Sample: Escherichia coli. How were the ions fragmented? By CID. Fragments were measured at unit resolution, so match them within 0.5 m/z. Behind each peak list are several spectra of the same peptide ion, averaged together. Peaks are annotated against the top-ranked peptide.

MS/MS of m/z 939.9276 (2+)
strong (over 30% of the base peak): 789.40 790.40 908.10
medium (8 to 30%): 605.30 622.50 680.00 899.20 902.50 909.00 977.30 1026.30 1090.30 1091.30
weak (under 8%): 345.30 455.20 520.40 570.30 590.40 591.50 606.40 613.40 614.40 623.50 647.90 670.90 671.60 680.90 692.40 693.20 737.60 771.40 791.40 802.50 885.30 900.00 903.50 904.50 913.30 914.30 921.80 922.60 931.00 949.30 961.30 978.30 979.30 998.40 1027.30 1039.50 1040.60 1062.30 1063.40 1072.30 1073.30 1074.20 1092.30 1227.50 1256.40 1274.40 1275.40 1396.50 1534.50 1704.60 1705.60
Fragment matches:
- y7+, 789.40
- y7+ iso1, 790.40
- b9+, 1090.30
- y8+, 902.50
- b9+ iso1, 1091.30
- b8+, 977.30
- y11++, 622.50
- y12++, 680.00
- y5+, 605.30
- y8+ iso1, 903.50
- y9+, 1039.50
- a9+, 1062.30
- b8+ iso1, 978.30
- p-H2O++, 931.00
- y6+, 692.40
- y9+ iso1, 1040.60
- b11+, 1274.40
- b6+, 693.20
- y5+ iso1, 606.40
- b9-H2O+, 1072.30
- b15+, 1704.60
- y7-H2O+, 771.40
- b15+ iso1, 1705.60
- b11+ iso1, 1275.40
Hits:
#1 Q(pyro)FFDDGM(ox)HLPSPYGIR - very high
Modifications: cyclisation to pyroglutamate on Q1 and oxidation on M7 | Molecular formula: C86H119N21O25S | Monoisotopic mass: 1877.8407 Da | Intensity explained: 58% | Bond coverage: 9 of 15 | From protein: Aerobic glycerol-3-phosphate dehydrogenase (glpD, P13035) | Location: 212-227 | Order not fixed by the main ion series: Q1-D4, P12-I15